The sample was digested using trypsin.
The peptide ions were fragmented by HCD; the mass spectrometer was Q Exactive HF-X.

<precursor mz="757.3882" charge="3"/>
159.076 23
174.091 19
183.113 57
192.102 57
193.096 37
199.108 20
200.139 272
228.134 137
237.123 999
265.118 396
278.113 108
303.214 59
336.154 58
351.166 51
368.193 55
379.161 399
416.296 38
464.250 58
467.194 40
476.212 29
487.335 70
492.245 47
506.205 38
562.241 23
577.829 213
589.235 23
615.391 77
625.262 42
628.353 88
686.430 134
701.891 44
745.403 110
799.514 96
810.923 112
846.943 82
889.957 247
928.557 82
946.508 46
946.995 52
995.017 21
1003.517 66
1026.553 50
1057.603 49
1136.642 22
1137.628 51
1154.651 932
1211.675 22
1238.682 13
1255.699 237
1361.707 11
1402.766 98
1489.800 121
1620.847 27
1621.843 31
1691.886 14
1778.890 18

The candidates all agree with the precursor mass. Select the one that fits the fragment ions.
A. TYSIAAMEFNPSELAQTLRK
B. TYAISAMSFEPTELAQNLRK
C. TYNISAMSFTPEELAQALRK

C, namely TYNISAMSFTPEELAQALRK. How many b and y ions match? 4 for A, 5 for B and 25 for C.

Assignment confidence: high
Ion assignments: 159.076 (SA internal), 199.108 (TP internal), 200.139 (y3-NH3++), 228.134 (NI internal), 237.123 (a2+), 265.118 (b2+), 278.113 (YN internal), 303.214 (y2+), 336.154 (SFT internal), 351.166 (a3+), 379.161 (b3+), 416.296 (y3+), 464.250 (a4+), 467.194 (MSFT internal), 487.335 (y4+), 492.245 (b4+), 577.829 (y10++), 615.391 (y5+), 628.353 (y11++), 686.430 (y6+), 701.891 (y12++), 745.403 (y13++), 799.514 (y7+), 810.923 (y14++), 889.957 (y16++), 928.557 (y8+), 946.508 (y17++), 995.017 (y18-NH3++), 1003.517 (y18++), 1057.603 (y9+), 1136.642 (y10-H2O+), 1137.628 (y10-NH3+), 1154.651 (y10+), 1238.682 (y11-NH3+), 1255.699 (y11+), 1402.766 (y12+), 1489.800 (y13+), 1620.847 (y14+), 1621.843 (y14+ 13C), 1691.886 (y15+)